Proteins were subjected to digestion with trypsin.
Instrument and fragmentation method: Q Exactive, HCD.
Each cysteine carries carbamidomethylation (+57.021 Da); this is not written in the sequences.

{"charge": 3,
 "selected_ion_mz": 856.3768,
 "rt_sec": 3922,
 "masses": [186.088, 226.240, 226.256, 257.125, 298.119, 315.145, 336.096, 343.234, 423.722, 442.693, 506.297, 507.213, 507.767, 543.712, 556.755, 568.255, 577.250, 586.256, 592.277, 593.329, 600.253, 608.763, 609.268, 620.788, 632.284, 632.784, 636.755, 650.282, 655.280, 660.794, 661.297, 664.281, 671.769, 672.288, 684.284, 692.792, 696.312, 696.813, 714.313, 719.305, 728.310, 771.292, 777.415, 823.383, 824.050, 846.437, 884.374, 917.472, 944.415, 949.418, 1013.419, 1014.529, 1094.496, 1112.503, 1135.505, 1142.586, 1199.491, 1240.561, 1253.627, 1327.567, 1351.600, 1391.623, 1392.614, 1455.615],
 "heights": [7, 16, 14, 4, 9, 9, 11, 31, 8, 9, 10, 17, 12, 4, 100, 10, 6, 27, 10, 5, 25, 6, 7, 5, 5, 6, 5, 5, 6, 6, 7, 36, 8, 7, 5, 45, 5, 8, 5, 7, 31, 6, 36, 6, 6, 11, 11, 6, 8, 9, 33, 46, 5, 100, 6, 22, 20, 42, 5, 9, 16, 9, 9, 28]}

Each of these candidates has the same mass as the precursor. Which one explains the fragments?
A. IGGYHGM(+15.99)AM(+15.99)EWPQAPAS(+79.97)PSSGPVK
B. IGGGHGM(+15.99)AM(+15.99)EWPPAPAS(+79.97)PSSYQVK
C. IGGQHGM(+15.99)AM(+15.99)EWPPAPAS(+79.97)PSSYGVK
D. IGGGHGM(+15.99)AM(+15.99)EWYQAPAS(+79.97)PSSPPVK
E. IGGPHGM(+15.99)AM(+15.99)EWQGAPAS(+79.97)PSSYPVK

E

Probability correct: 0.99
Assignments:
1112.503: y10
556.755: y10²⁺
1014.529: y10-H3PO4
692.792: b13²⁺
1240.561: y12
777.415: y7
664.281: b12²⁺
1013.419: b10
728.310: b14²⁺
343.234: y3
1455.615: b14
600.253: b11²⁺
1142.586: y12-H3PO4
1199.491: b11
507.213: b10²⁺
1351.600: y13-NH3
507.767: y10-H3PO4²⁺
884.374: b9
336.096: int. PAS(+79.97)
846.437: y8-H3PO4
506.297: y4
592.277: y11²⁺
442.693: b9²⁺
949.418: b10-CH4SO
1327.567: b12
315.145: int. WQ
1391.623: b14-CH4SO
423.722: y8-H3PO4²⁺
944.415: y8
186.088: int. QG
719.305: b14-H2O²⁺
655.280: b12-H2O²⁺
917.472: y9-H3PO4
1135.505: b11-CH4SO
684.284: b13-NH3²⁺
1094.496: y10-H2O
593.329: y5
620.788: y12²⁺
257.125: int. QGA